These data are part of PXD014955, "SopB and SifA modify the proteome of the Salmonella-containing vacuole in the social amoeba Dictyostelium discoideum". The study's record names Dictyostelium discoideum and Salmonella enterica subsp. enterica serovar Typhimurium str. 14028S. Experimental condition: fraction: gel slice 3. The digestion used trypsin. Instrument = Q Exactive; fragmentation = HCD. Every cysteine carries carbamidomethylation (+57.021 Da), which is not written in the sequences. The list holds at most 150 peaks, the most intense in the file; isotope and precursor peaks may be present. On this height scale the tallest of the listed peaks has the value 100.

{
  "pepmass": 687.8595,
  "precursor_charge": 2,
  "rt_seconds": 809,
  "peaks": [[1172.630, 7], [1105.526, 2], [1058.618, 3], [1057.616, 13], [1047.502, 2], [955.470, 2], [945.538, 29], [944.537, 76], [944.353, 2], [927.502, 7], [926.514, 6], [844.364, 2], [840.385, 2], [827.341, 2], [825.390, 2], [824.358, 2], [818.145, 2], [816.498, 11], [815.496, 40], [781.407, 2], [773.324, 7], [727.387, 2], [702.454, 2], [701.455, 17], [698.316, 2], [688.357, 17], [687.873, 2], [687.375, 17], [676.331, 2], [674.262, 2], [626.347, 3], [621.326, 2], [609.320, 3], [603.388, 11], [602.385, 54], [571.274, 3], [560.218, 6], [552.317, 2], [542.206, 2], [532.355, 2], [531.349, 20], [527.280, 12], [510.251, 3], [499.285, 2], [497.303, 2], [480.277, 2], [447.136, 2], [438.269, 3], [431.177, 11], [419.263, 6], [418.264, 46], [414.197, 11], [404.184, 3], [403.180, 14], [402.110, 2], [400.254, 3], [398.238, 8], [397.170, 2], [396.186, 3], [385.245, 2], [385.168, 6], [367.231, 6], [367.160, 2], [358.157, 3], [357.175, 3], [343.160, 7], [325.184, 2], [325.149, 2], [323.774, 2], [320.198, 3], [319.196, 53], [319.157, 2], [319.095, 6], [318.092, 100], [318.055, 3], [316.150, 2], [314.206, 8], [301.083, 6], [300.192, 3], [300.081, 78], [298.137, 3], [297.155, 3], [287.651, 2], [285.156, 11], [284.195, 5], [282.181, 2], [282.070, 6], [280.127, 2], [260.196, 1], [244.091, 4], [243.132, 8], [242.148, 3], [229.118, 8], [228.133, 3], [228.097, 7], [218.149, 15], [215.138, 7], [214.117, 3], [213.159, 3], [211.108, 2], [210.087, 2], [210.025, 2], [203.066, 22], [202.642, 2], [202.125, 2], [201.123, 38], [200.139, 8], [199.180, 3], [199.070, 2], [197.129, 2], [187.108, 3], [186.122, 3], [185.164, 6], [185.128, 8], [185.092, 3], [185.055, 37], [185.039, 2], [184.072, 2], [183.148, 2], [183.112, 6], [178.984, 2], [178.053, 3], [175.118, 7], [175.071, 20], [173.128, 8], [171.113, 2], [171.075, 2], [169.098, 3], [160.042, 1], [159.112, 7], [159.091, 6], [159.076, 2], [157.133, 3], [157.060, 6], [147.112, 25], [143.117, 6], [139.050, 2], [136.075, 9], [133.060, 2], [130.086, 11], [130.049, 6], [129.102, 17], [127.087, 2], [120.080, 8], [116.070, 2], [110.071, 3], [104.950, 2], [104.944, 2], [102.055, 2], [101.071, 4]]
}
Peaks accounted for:
- 147.112: y_1 +K
- 218.149: y_2 +A
- 319.196: y_3 +T
- 418.264: y_4 +V
- 531.349: y_5 +I
- 602.385: y_6 +A
- 701.455: y_7 +V
- 815.496: y_8 +N
- 944.537: y_9 +E
- 1057.616: y_10 +I
- 203.066: b_2 +DS
- 318.092: b_3 +D
- 431.177: b_4 +I
- 560.218: b_5 +E
- 674.262: b_6 +N
- 773.324: b_7 +V
- 844.364: b_8 +A
- 129.102: y_1-H2O
- 130.086: y_1-NH3
- 200.139: y_2-H2O
- 201.123: y_2-NH3
- 400.254: y_4-H2O
- 185.055: b_2-H2O
- 300.081: b_3-H2O
- 542.206: b_5-H2O
- 827.341: b_8-NH3
- 175.071: a_2
- 403.180: a_4
- 143.117: int. VA-CO
- 157.133: int. AI-CO
- 171.113: int. VA
- 185.128: int. AI
- 185.164: int. IV-CO
- 186.122: int. NV-CO
- 213.159: int. IV
- 214.117: int. NV
- 215.138: int. IE-CO
- 229.118: int. DI
- 243.132: int. IE
- 244.091: int. EN
- 284.195: int. VAI
- 285.156: int. NVA
- 298.137: int. SDI-H2O
- 314.206: int. IVT
- 316.150: int. SDI
- 325.149: int. ENV-H2O
- 343.160: int. ENV
- 357.175: int. IEN
- 358.157: int. DIE
- 385.245: int. AIVT
- 398.238: int. NVAI
- 414.197: int. ENVA
- 102.055: imm E
- 202.125: y_2-NH3+i
- 301.083: b_3-H2O+i
- 319.095: b_3+i
- 320.198: y_3+i
- 404.184: a_4+i
- 419.263: y_4+i
- 532.355: y_5+i
- 603.388: y_6+i
- 702.454: y_7+i
- 816.498: y_8+i
- 945.538: y_9+i
- 1058.618: y_10+i
Proposed peptides: {"DSDIENVAIVTAK": "99%"}
Mods: none; Chemical formula: C58H99N15O23; Explained intensity: 76%; Backbone bonds with an ion: 11 of 12; Protein: Argonaut-like protein (agnB, Q54G64); Location: 160-172; Protein's organism: Dictyostelium discoideum